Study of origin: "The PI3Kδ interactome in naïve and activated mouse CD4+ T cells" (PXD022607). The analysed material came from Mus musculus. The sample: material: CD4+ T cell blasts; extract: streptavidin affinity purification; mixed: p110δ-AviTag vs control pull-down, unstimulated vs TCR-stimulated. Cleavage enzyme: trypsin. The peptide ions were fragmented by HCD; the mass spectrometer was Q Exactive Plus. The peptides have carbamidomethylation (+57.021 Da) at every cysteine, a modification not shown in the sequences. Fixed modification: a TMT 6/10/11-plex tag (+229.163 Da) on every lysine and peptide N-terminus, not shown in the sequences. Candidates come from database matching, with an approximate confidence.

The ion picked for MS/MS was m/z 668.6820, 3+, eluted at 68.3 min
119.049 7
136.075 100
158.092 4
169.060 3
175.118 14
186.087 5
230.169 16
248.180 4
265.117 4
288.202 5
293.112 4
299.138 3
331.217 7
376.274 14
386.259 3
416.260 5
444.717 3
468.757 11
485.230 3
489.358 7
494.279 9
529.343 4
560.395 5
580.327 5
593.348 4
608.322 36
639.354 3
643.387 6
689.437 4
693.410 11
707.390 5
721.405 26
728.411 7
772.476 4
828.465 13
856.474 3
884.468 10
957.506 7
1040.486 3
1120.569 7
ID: TYNLYYEGQNLQLR (almost certain, 99%)
Molecular formula: C88[13C]4H139N22[15N]O27
Error: -3.7 ppm
Cleavages seen: 12 of 13
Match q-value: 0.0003
Source protein: Ras association domain-containing protein 2 (Rassf2, Q8BMS9)
Precursor neutral mass: 2003.024 Da
Matched peaks: immonium Y = 136.075; y1-NH3 = 158.092; y1 = 175.118; internal GQ = 186.087; whole tag = 230.169; internal YE-CO = 265.117; y2 = 288.202; internal YE = 293.112; b1 = 331.217; y3 = 416.260; b2 = 494.279; y4 = 529.343; a3 = 580.327; b3 = 608.322; y5 = 643.387; a4 = 693.410; b4 = 721.405; y7 = 828.465; a5 = 856.474; b5 = 884.468; y8 = 957.506; y9 = 1120.569